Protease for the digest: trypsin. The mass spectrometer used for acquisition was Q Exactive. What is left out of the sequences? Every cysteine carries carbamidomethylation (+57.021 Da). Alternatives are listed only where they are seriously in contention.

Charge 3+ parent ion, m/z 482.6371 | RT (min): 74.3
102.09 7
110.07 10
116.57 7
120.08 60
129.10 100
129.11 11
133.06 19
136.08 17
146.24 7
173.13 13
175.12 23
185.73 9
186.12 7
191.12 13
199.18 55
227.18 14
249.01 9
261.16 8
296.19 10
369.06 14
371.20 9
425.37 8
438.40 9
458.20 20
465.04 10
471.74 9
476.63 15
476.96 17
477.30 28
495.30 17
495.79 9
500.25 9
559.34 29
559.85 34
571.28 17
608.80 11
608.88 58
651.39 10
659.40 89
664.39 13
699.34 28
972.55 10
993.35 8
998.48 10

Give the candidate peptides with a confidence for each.
KTVKAVIDRFLR
Confidence: 99%

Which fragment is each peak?
  120.08 imm F
  175.12 y1
  296.19 y4^2
  476.63 p-18^3
  476.96 p-17^3
  477.30 p-17^3 iso1
  495.30 y8^2
  559.34 y9^2
  559.85 y9^2 iso1
  608.88 y10^2
  659.40 y11^2
  972.55 y8-17

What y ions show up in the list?
y1, y4, y8, y9, y10 and y11.